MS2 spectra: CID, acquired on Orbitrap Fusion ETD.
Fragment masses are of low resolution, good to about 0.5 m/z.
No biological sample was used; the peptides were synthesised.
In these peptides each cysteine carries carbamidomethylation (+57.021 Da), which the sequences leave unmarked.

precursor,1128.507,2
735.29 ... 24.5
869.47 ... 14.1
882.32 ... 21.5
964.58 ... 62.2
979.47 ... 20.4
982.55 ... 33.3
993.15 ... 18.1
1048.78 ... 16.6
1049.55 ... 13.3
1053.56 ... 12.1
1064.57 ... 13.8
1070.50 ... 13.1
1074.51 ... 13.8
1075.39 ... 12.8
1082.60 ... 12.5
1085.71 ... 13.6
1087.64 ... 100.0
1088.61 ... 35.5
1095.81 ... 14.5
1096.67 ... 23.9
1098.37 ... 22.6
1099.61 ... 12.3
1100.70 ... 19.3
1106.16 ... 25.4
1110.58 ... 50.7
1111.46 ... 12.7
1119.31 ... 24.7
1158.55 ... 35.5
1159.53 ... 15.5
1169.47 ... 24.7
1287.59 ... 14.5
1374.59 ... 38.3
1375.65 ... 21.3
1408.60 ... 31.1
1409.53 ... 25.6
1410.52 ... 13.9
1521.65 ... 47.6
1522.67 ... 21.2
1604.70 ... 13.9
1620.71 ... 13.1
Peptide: PFCCAVFSEAPNSWIVEDK, high
Elemental formula: C101H146N24O31S2
Monoisotopic mass: 2255.0027 Da
Explained intensity: 49%
Bond coverage: 6 of 18
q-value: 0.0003
Neutral mass: 2254.999 Da
Peak annotations:
1087.64	y9+
1158.55	y10+
1287.59	y11+
1374.59	y12+
1521.65	y13+
1620.71	y14+
735.29	b6+
882.32	b7+
1098.37	b9+
1169.47	b10+
1070.50	y9-NH3+
1119.31	precursor-H2O++
1088.61	y9+ isotope
1159.53	y10+ isotope
1375.65	y12+ isotope
1522.67	y13+ isotope